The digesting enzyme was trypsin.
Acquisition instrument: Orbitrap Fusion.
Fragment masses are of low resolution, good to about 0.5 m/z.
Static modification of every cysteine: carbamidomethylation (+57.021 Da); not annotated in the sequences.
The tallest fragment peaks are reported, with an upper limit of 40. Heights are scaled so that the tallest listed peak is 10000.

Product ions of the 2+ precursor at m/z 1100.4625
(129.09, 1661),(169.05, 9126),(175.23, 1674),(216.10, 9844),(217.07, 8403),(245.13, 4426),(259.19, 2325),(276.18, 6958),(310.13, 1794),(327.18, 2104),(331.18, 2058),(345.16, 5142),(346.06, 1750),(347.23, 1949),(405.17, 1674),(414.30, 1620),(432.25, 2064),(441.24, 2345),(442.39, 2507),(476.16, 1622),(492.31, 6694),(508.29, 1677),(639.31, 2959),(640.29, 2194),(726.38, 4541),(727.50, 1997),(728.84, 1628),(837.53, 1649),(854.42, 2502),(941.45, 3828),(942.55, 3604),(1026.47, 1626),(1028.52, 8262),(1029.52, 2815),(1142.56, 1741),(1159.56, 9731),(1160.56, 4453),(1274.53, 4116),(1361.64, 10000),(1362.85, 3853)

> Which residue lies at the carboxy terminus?
Arginine, written R.

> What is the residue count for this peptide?
Length: 19 residues.

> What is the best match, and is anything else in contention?
LMSQESYSDMSSQSFSETR, probability 99%

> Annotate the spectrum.
1361.64  y12
1159.56  y10
1028.52  y9
276.18  y2
492.31  y4
726.38  y6
1160.56  y10 13C
245.13  b2
1274.53  y11
941.45  y8
639.31  y5
1029.52  y9 13C
854.42  y7
259.19  y2-NH3
432.25  a4
727.50  y6 13C
1142.56  y10-NH3
175.23  y1
405.17  y3

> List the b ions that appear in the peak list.
b2.